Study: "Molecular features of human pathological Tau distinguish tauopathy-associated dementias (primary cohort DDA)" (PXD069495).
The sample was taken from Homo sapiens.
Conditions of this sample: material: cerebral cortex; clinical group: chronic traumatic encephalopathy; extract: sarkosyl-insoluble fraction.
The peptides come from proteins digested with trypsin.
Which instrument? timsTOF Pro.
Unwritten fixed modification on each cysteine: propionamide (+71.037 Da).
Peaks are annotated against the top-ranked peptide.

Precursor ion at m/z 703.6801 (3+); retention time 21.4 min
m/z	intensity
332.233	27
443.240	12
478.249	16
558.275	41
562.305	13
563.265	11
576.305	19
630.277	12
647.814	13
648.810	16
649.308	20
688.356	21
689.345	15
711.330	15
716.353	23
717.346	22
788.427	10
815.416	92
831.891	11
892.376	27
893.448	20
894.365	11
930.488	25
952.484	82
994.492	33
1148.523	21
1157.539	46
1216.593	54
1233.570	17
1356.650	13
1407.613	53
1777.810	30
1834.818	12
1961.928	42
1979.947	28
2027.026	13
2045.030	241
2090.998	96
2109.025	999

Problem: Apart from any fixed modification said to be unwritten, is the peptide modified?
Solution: Yes. Present: oxidation on M12.

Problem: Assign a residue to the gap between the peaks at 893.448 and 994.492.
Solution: The gap equals 101.044 and corresponds to threonine (T), which has a residue mass of 101.048.

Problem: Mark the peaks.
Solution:
332.233,y3
443.240,b4
558.275,b9++
576.305,y5
647.814,y11++
688.356,a6
716.353,b6
815.416,b7
831.891,b14++
893.448,y8
930.488,y9-CH4SO
952.484,b8
994.492,y9
1157.539,y10
1216.593,b10
1356.650,b12-CH4SO
1777.810,b15
1834.818,b16
2109.025,precursor

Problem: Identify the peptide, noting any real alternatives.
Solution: RGQTCVVHYTGM(ox)LEDGKK
Match probability: 0.99
Not ruled out: n/a

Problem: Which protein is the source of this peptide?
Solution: Peptidyl-prolyl cis-trans isomerase FKBP1A (FKBP1A, P62942), residues 19 to 36.

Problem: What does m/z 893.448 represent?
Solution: You are looking at y8 at m/z 893.448, which corresponds to the last 8 residues (GMLEDGKK), charge 1+.